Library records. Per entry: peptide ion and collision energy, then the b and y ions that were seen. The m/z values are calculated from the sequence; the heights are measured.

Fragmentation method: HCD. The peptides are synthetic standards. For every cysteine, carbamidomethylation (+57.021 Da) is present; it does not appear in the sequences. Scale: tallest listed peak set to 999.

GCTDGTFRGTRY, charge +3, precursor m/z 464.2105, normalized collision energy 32
BEGIN PEAKS
182.0812, 30 y1
218.0594, 110 b2
400.2141, 40 y6++
450.7379, 40 y7++
479.2487, 769 y8++
496.2514, 60 y4
536.7621, 420 y9++
587.2860, 999 y10++
END PEAKS

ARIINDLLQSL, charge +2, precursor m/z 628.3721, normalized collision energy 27
BEGIN PEAKS
132.1019, 120 y1
219.1339, 569 y2
228.1455, 20 b2
341.2296, 20 b3
342.1954, 50 b6++
347.1925, 190 y3
398.7374, 170 b7++
454.3136, 70 b4
455.2794, 140 b8++
460.2766, 40 y4
519.3087, 80 b9++
562.8248, 210 b10++
568.3566, 50 b5
683.3835, 290 b6
796.4676, 849 b7
909.5516, 999 b8
1037.6102, 739 b9
1124.6422, 50 b10
END PEAKS

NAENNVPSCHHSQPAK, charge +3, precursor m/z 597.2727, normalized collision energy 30
BEGIN PEAKS
147.1128, 50 y1
186.0873, 300 b2
315.1299, 130 b3
315.2027, 180 y3
482.7245, 20 y8++
526.2405, 40 y9++
530.2933, 70 y5
543.2158, 20 b5
574.7669, 999 y10++
624.3011, 160 y11++
642.2842, 20 b6
667.3522, 60 y6
681.3226, 110 y12++
738.3441, 290 y13++
739.3369, 80 b7
802.8654, 260 y14++
804.4111, 50 y7
838.3839, 40 y15++
1051.4738, 20 y9
1148.5266, 420 y10
END PEAKS

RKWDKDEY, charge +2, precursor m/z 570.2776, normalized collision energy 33
BEGIN PEAKS
182.0812, 260 y1
285.2033, 150 b2
311.1237, 50 y2
357.7059, 170 b5++
415.2194, 470 b6++
479.7407, 999 b7++
554.2457, 110 y4
586.3096, 509 b4
714.4045, 310 b5
829.4315, 390 b6
855.3519, 70 y6
958.4741, 90 b7
END PEAKS

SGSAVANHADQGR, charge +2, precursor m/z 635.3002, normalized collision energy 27
BEGIN PEAKS
303.1299, 250 b4
360.1990, 375 y3
434.7047, 125 y8++
475.2259, 250 y4
484.2389, 250 y9++
519.7574, 250 y10++
546.2631, 250 y5
563.2734, 375 y11++
683.3220, 375 y6
797.3649, 375 y7
868.4020, 999 y8
910.4013, 250 b10
967.4704, 125 y9
END PEAKS

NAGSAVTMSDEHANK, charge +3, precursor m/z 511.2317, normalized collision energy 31
BEGIN PEAKS
131.0815, 30 y2++
147.1128, 150 y1
186.0873, 569 b2
243.1088, 30 b3
261.1557, 130 y2
299.6508, 70 y5++
330.1408, 40 b4
332.1928, 170 y3
357.1643, 20 y6++
400.6803, 110 y7++
401.1779, 30 b5
466.2005, 240 y8++
469.2518, 200 y4
516.7244, 569 y9++
566.2586, 310 y10++
598.2944, 120 y5
601.7772, 140 y11++
645.2932, 40 y12++
673.8039, 320 y13++
709.3224, 40 y14++
713.3213, 220 y6
800.3533, 919 y7
931.3938, 619 y8
1032.4415, 999 y9
1131.5099, 120 y10
END PEAKS

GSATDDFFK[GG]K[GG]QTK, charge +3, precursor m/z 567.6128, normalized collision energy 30
BEGIN PEAKS
145.0608, 849 b2
147.1128, 450 y1
216.0979, 50 b3
248.1605, 519 y2
317.1456, 70 b4
376.2191, 330 y3
430.7511, 180 y5++
504.2853, 270 y6++
577.8195, 320 y7++
618.3569, 999 y4
635.3329, 250 y8++
692.8464, 380 y9++
743.3702, 569 y10++
778.8888, 240 y11++
860.4948, 739 y5
1007.5632, 509 y6
END PEAKS

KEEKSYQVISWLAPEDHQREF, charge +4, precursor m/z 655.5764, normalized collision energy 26
BEGIN PEAKS
166.0863, 263 y1
258.1448, 26 b2
358.6774, 92 y5++
416.1908, 66 y6++
447.2218, 79 b7++
451.2299, 39 y3
460.2382, 26 b11+++
476.5616, 66 y11+++
496.7560, 447 b8++
515.2824, 26 b4
529.2385, 868 y8++
553.2980, 276 b9++
564.7571, 460 y9++
579.2885, 79 y4
596.8140, 66 b10++
621.2991, 368 y10++
689.8537, 118 b11++
714.3387, 368 y11++
716.3475, 92 y5
746.3958, 105 b12++
757.8548, 999 y12++
781.9143, 66 b13++
814.3968, 434 y13++
831.0678, 92 y20+++
863.9310, 145 y14++
893.4363, 92 b7
960.4170, 26 y7
992.5048, 145 b8
1057.4697, 447 y8
1105.5887, 26 b9
1128.5068, 118 y9
END PEAKS

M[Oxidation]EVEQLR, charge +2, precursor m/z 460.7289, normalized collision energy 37
BEGIN PEAKS
175.1190, 529 y1
277.0853, 180 b2
288.2030, 220 y2
376.1537, 90 b3
416.2616, 420 y3
545.3042, 999 y4
644.3726, 789 y5
773.4152, 240 y6
END PEAKS

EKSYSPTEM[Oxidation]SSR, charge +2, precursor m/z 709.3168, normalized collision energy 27
BEGIN PEAKS
175.1190, 30 y1
258.1448, 210 b2
262.1510, 20 y2
345.1768, 250 b3
349.1830, 40 y3
412.1844, 30 y7++
455.7004, 20 y8++
496.2184, 70 y4
508.2402, 140 b4
595.2722, 180 b5
625.2610, 50 y5
644.7955, 190 y11++
726.3087, 50 y6
823.3615, 999 y7
910.3935, 649 y8
1073.4568, 340 y9
1160.4888, 939 y10
END PEAKS

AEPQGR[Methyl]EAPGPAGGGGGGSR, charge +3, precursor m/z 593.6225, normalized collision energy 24
BEGIN PEAKS
201.0870, 233 b2
327.1719, 67 b6++
386.6884, 266 y10++
427.2118, 67 b8++
463.7256, 533 y12++
475.7382, 67 b9++
490.2368, 33 y6
504.2489, 67 b10++
547.2583, 133 y7
552.7753, 33 b11++
588.2938, 166 b12++
604.2798, 266 y8
616.8046, 67 b13++
645.3153, 33 b14++
653.3365, 33 b6
675.3169, 67 y9
677.3345, 100 y16++
741.3638, 33 y17++
772.3696, 67 y10
789.8902, 999 y18++
829.3911, 67 y11
853.4163, 233 b8
854.4115, 100 y19++
926.4438, 67 y12
1007.4905, 100 b10
END PEAKS

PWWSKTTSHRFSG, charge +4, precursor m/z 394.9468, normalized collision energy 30
BEGIN PEAKS
163.0713, 100 y2
284.1393, 999 b2
302.1535, 210 y5++
345.6695, 180 y6++
393.7003, 70 b6++
396.1934, 280 y7++
423.2159, 170 b10+++
446.7172, 340 y8++
466.2408, 400 y4
470.2187, 150 b3
493.9091, 90 y12+++
510.7647, 180 y9++
554.2807, 480 y10++
557.2507, 110 b4
603.2997, 300 y5
647.3204, 290 y11++
690.3318, 450 y6
791.3795, 330 y7
892.4272, 330 y8
END PEAKS

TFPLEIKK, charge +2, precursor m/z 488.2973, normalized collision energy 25
BEGIN PEAKS
147.1128, 20 y1
249.1234, 260 b2
275.2078, 10 y2
364.2393, 619 y6++
388.2918, 20 y3
437.7735, 40 y7++
517.3344, 20 y4
630.4185, 30 y5
727.4713, 999 y6
END PEAKS